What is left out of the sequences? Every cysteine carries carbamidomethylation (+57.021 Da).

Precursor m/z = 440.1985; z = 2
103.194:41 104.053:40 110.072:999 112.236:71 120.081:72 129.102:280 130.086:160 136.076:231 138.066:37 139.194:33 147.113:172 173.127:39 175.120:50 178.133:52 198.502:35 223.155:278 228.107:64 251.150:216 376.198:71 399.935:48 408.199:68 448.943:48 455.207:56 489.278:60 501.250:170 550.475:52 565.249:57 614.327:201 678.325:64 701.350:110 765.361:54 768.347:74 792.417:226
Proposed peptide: HLGM(+15.99)MM(+15.99)K
Confidence in the match: 0.45
Close rivals: HLGM(+15.99)M(+15.99)MK 0.45
The peaks do not settle the modification site.
Source protein: Thioredoxin (TPE_1980, S6A8U8) | Observed mass: 878.382 Da
Interpreted peaks for the leading candidate:
104.053  M immonium
110.072  H immonium
129.102  y1-H2O
130.086  y1-NH3
147.113  y1
223.155  a2
228.107  b4++
251.150  b2
408.199  p-CH4SO++
455.207  b4
565.249  y5-CH4SO

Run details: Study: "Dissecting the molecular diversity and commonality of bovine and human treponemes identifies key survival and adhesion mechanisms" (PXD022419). Experimental condition: organism: Treponema pedis; material: cell pellet. Proteins were digested with trypsin. The instrument in this experiment was Q Exactive.